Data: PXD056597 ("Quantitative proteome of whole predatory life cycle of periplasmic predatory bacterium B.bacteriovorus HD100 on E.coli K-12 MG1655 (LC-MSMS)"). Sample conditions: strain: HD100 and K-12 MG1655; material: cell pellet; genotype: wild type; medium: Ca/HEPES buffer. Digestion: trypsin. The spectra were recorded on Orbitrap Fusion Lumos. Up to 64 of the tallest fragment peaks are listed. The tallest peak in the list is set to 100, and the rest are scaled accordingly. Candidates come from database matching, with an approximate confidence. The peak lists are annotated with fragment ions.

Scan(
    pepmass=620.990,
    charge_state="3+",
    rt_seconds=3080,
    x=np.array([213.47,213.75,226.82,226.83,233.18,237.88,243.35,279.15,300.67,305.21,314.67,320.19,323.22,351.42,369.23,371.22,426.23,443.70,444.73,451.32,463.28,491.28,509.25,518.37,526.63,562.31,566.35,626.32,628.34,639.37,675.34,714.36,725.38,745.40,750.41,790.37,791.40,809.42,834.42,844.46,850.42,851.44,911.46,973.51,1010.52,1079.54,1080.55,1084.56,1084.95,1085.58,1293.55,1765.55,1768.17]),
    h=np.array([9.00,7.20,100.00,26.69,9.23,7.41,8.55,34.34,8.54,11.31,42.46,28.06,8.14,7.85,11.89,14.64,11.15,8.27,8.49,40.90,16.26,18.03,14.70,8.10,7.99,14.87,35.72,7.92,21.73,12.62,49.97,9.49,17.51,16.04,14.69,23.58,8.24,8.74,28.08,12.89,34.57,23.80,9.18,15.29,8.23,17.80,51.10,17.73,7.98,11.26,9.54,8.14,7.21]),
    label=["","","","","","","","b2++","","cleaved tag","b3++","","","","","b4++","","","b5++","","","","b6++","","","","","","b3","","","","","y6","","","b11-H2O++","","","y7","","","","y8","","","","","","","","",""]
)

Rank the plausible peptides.
(+304.21)-HDALM(+15.99)EVQQNISR 99%

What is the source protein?
Ribosomal protein uS12 methylthiotransferase RimO (rimO, Q6MGT1), residues 371 to 383.

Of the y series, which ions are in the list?
y6, y7 and y8.